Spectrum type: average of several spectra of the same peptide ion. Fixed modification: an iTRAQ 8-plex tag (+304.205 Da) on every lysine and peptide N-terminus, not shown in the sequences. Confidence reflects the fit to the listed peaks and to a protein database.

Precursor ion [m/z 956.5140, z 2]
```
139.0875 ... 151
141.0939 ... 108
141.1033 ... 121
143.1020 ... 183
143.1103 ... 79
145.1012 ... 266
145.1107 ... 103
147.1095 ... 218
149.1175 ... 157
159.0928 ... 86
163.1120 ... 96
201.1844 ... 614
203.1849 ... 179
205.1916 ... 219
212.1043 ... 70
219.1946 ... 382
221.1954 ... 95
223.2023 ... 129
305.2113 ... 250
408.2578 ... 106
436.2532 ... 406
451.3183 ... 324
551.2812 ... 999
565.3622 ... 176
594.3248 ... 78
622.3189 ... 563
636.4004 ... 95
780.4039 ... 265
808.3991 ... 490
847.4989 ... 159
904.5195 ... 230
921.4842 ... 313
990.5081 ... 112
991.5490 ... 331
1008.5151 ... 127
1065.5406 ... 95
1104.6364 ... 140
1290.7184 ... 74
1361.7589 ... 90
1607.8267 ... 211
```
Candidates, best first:
1) MDAWLSGPNANK [very high, 99%]
Modified residues: only the fixed ones
Molecular formula: C70[13C]14H134N22[15N]2O24S
Calculated mass: 1911.0134 Da
Bond coverage: 10 of 11
Order taken from the database: P8-N9
Peaks accounted for: 159.0928 -> Imm-W; 212.1043 -> internal PN; 305.2113 -> whole tag; 408.2578 -> a1; 436.2532 -> b1; 451.3183 -> y1; 551.2812 -> b2; 565.3622 -> y2; 594.3248 -> a3; 622.3189 -> b3; 636.4004 -> y3; 780.4039 -> a4; 808.3991 -> b4; 847.4989 -> y5; 904.5195 -> y6; 921.4842 -> b5; 990.5081 -> b6-H2O; 991.5490 -> y7; 1008.5151 -> b6; 1065.5406 -> b7; 1104.6364 -> y8; 1290.7184 -> y9; 1361.7589 -> y10

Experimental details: Taxon: Escherichia coli. Frag. method: HCD.